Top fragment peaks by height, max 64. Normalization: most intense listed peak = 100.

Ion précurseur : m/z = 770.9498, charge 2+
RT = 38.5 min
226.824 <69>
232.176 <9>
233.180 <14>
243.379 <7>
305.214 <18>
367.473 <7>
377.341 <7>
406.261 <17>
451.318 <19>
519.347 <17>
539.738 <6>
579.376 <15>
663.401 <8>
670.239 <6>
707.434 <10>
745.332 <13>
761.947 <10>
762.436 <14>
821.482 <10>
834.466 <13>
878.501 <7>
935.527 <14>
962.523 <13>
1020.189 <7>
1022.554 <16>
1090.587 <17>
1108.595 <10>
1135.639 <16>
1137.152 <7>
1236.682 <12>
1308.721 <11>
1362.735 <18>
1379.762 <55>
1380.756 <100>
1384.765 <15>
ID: [+304.2071]-TLSGGNQQK[+304.2071], 99%
Modified residues: a TMTpro tag on the N-terminus and a TMTpro tag on K9
Formula: C53[13C]14H115N15[15N]4O21
Theoretical neutral mass: 1539.8866 Da
Intensity explained: 39%
Cleavages seen: 8 of 8
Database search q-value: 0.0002
Ions assigned:
451.32  y1
305.21  tag ion
406.26  b1
1090.59  b8
519.35  b2
1022.55  y7
1135.64  y8
579.38  y2
762.44  precursor-NH3 2+
935.53  y6
834.47  b6
962.52  b7
821.48  y4
761.95  precursor-H2O 2+
707.43  y3
663.40  b4
878.50  y5

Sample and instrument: The proteins were cleaved with trypsin. The instrument in this experiment was Orbitrap Fusion Lumos.